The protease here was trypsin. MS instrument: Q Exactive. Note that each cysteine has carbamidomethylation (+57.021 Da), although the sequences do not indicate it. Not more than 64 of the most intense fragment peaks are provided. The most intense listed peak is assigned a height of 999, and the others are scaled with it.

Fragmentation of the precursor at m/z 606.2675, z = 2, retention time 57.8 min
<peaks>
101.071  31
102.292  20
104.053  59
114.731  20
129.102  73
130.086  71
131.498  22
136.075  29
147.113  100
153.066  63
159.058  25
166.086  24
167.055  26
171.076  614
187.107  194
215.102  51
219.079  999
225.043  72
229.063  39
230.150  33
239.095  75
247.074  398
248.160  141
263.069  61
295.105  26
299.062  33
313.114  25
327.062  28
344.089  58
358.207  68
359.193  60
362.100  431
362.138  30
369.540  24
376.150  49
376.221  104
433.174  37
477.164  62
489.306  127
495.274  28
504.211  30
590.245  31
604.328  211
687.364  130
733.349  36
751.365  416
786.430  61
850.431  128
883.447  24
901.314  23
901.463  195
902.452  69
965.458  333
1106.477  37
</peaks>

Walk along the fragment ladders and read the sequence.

With m/z 606.2675 and charge 2+, the precursor has a neutral mass of 1210.520 Da.

y ladder as read from the C-terminus, with water plus a proton (19.018) as the base:
y1 147.113: +128.095 = K
y2 248.160: +101.047 = T
y3 376.221: +128.061 = Q
y4 489.306: +113.085 = L/I
y5 604.328: +115.022 = D
y6 751.365: +147.037 = M(+15.99)
y7 850.431: +99.066 = V
y8 965.458: +115.027 = D
Between the last y ion and the whole peptide (MH+): 246.07 = a gap that could be D + M

Stepping through the b ions from the N-terminus, beginning from a proton (1.007):
b2 247.074: +246.067 = a gap that could be D + M
b3 362.100: +115.026 = D

The steps fix [246.067]DVM(+15.99)DLQTK, where a mass stands for residues that they leave open. Read L as L or I.

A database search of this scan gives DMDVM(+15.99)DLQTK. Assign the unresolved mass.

Gap 246.067 -> DM (246.067)
Whole peptide: calculated 1210.521 Da, measured 1210.520.

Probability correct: 99%
Peak identities: imm. Q (101.07) | imm. M (104.05) | y1-H2O (129.10) | y1-NH3 (130.09) | y1 (147.11) | int DV-CO (187.11) | int DV (215.10) | a2 (219.08) | b2-H2O (229.06) | y2-H2O (230.15) | b2 (247.07) | y2 (248.16) | int M(+15.99)D (263.07) | b3-H2O (344.09) | y3-H2O (358.21) | y3-NH3 (359.19) | b3 (362.10) | int DVM(+15.99) (362.14) | int M(+15.99)DL (376.15) | y3 (376.22) | int DVM(+15.99)D (477.16) | y4 (489.31) | int M(+15.99)DLQ (504.21) | y5 (604.33) | y6-CH4SO (687.36) | y6-H2O (733.35) | y6 (751.37) | y7-CH4SO (786.43) | y7 (850.43) | y8-CH4SO (901.46) | y8 (965.46)